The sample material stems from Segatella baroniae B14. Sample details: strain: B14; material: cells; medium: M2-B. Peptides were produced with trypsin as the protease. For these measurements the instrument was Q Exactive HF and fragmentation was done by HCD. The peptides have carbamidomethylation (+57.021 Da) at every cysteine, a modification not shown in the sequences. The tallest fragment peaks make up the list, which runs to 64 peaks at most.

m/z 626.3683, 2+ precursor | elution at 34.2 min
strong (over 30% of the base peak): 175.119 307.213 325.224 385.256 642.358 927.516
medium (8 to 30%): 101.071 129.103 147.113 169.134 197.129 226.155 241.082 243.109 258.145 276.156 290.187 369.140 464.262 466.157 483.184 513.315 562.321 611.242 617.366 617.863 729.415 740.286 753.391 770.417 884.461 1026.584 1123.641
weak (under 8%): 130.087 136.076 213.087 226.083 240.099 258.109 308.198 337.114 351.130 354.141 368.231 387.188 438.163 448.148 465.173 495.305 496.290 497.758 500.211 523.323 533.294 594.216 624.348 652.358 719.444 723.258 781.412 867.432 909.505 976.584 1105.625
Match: KPVPTPVKEEK
Probability correct: 99%
Molecular formula: C57H98N14O17
Mass error: -1.1 ppm
Explained intensity: 40%
Bonds covered: 7 of 10
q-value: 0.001
Protein: Major outer membrane protein OmpA (PBR_1963, D8DWD3)
Location: 254-264
Organism: Segatella baroniae
Precursor neutral mass: 1250.722 Da
Peptide ends: one end was not made by the enzyme
Annotated peaks:
y1-H2O	129.103
y1-NH3	130.087
y1	147.113
b2	226.155
y2-H2O	258.145
y2	276.156
b3-H2O	307.213
b3-NH3	308.198
b3	325.224
y3-H2O	387.188
y8^2	464.262
b5	523.323
y4	533.294
y10^2	562.321
p-H2O^2	617.366
p-NH3^2	617.863
b7	719.444
y6	729.415
y8-H2O	909.505
y8	927.516
b9	976.584
y9	1026.584
b10	1105.625
y10	1123.641